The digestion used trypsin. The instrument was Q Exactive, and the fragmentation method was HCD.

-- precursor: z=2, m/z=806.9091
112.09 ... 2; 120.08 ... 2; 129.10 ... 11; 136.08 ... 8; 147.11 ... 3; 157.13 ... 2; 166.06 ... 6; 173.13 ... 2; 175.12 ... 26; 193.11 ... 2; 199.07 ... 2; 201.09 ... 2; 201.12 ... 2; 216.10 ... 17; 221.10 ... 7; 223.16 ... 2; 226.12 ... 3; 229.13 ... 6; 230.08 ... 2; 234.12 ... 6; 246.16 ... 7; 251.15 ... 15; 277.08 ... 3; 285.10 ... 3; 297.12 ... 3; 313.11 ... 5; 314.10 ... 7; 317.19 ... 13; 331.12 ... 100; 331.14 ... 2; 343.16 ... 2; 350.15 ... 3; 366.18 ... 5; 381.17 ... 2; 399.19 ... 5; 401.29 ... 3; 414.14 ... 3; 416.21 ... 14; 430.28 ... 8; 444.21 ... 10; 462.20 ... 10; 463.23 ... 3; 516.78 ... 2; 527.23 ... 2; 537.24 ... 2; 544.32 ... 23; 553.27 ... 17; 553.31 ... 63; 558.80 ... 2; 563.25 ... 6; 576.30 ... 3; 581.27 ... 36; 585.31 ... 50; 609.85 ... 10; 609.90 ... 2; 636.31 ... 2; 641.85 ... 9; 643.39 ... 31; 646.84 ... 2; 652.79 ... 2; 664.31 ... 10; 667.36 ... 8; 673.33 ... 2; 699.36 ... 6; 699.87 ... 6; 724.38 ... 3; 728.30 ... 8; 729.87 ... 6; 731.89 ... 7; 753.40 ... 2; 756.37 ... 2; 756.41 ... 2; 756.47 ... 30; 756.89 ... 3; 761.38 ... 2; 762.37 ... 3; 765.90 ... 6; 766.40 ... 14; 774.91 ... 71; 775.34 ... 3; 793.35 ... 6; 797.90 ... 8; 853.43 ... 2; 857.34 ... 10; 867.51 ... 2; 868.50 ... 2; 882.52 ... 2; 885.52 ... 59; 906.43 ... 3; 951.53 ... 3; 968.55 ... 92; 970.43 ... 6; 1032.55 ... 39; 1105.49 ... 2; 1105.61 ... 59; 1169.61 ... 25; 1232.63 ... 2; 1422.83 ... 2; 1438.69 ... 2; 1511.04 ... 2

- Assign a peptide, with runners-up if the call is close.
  {"TNDIHM(+15.99)EIVNLAAR": 0.99}

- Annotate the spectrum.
  y1 (175.12), y2 (246.16), y3 (317.19), y4 (430.28), y5 (544.32), y6 (643.39), y7 (756.47), y8 (885.52), y9 (1032.55), y9²⁺ (516.78), y10 (1169.61), y10²⁺ (585.31), y11²⁺ (641.85), y12²⁺ (699.36), b2 (216.10), b3 (331.12), b4 (444.21), b5 (581.27), b6 (728.30), b7 (857.34), b8 (970.43), b13 (1438.69), y2-NH3 (229.13), y8-H2O (867.51), y9-CH4SO (968.55), y10-CH4SO (1105.61), y10-CH4SO²⁺ (553.31), y10-H2O²⁺ (576.30), y11-CH4SO²⁺ (609.85), y12-CH4SO²⁺ (667.36), b2-NH3 (199.07), b3-H2O (313.11), b3-NH3 (314.10), b5-H2O (563.25), b7-CH4SO (793.35), b8-CH4SO (906.43), b11-CH4SO (1232.63), a4 (416.21), a5 (553.27), precursor-CH4SO²⁺ (774.91), precursor-H2O²⁺ (797.90), internal-IH-CO (223.16), internal-ND (230.08), internal-IH (251.15), internal-M(+15.99)E (277.08), internal-HM(+15.99) (285.10), internal-NDI (343.16), internal-DIH (366.18), internal-HM(+15.99)E (414.14), internal-IHM(+15.99)E (527.23), imm R-NH3 (112.09), y12²⁺+i (699.87)